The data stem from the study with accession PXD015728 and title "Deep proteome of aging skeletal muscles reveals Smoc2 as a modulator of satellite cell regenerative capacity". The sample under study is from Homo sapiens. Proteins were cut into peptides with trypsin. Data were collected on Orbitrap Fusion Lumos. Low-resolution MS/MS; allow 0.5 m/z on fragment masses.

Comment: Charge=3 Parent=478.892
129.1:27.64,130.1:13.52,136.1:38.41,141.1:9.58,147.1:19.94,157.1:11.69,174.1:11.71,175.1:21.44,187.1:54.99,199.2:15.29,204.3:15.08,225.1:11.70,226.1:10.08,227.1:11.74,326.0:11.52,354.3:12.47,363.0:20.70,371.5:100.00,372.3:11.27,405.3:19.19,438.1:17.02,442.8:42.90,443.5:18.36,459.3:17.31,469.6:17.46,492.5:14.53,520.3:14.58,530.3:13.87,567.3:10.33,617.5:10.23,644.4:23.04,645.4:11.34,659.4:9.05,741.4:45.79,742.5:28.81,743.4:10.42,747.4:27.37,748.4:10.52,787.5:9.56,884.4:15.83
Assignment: NSSYVHGGLDSNGK [fairly confident]
Elemental formula: C59H91N19O23; Calculated mass: 1433.6535 Da; Share of listed intensity explained: 40%; Order not fixed by the main ion series: N1-S2, S3-Y4, G7-L9, S11-N12
Assignments: y1-H2O 129.1 | imm. Y 136.1 | y1 147.1 | a2 174.1 | y2-NH3 187.1 | y2 204.3 | y4 405.3 | y9^2 442.8 | y10^2 492.5 | y5 520.3 | y12^2 617.5 | y8 747.4 | y8 isotope 748.4 | y9 884.4